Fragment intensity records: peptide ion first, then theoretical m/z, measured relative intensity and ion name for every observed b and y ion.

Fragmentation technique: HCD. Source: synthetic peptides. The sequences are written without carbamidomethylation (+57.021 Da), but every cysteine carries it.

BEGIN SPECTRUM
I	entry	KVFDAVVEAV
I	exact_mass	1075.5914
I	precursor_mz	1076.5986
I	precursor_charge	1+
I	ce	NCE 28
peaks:
959.520(79) b9,888.483(74) b8,849.435(3) y8,759.440(91) b7,660.372(100) b6,587.340(1) y6,561.303(29) b5,490.266(28) b4,375.239(7) b3,318.166(1) y3
228.171(3) b2
END SPECTRUM

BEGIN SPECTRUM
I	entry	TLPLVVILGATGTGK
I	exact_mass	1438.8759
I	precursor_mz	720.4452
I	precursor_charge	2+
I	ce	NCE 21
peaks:
1236.756(1) b13,1225.751(12) y13,1128.699(1) y12,1078.687(1) b11,1015.615(5) y11,977.639(1) b10,916.546(14) y10,906.602(2) b9,849.581(5) b8,817.478(9) y9
736.497(4) b7,704.394(9) y8,669.921(1) y14^2,623.413(5) b6,613.379(100) y13^2,591.310(29) y7,534.288(6) y6,524.344(7) b5,463.251(3) y5,425.276(3) b4
362.203(3) y4,312.192(1) b3,305.182(2) y3,215.139(7) b2,204.134(2) y2,147.113(1) y1
END SPECTRUM

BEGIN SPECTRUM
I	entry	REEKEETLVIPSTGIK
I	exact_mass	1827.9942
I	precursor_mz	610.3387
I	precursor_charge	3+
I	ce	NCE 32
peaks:
1569.812(1) b14,1227.658(3) b10,1157.678(1) y11,1114.574(5) b9,1028.635(3) y10,1015.505(4) b8,927.587(7) y9,902.421(3) b7,814.503(30) y8,801.374(11) b6
785.410(2) b14^2,715.435(34) y7,706.375(1) b12^2,672.331(8) b5,662.859(1) b11^2,614.333(5) b10^2,602.351(100) y6,557.791(13) b9^2,543.289(8) b4,508.256(19) b8^2
505.298(6) y5,451.714(11) b7^2,418.266(6) y4,415.194(9) b3,401.190(9) b6^2,358.221(2) y7^2,336.669(4) b5^2,317.218(4) y3,301.679(9) y6^2,286.151(3) b2
260.197(2) y2,147.113(5) y1
END SPECTRUM

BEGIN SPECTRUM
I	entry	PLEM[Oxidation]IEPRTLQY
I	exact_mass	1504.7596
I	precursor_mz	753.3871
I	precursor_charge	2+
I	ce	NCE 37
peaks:
1408.714(4) y11,1295.630(10) y10,1196.634(2) b10,1166.587(8) y9,1083.550(1) b9,1019.552(29) y8,906.468(26) y7,777.425(100) y6,729.349(2) b6,680.373(3) y5
600.306(3) b5,542.279(1) b9^2,491.755(1) b8^2,487.222(18) b4,423.224(8) y3,340.187(24) b3,310.140(3) y2,211.144(34) b2,182.081(5) y1
END SPECTRUM

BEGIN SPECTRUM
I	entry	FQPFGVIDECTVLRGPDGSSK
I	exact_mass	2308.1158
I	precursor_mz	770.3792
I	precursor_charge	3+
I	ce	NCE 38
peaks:
1520.701(62) y14,1405.674(38) y13,1276.631(56) y12,1116.601(60) y11,1015.553(29) y10,916.485(58) y9,803.401(58) y8,760.854(74) y14^2,703.341(38) y13^2,647.299(71) y7
638.819(19) y12^2,378.198(100) y4,373.187(10) b3,321.177(17) y3,276.134(74) b2,234.145(45) y2,147.113(80) y1
END SPECTRUM

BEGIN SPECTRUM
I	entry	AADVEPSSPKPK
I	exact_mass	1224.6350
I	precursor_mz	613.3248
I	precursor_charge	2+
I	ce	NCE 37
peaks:
1083.568(9) y10,968.541(7) y9,869.473(21) y8,740.430(100) y7,643.377(8) y6,556.345(7) y5,486.219(3) b5,469.313(19) y4,372.261(2) y3,370.719(10) y7^2
357.177(8) b4,258.108(83) b3,244.166(21) y2,147.113(3) y1,143.081(20) b2
END SPECTRUM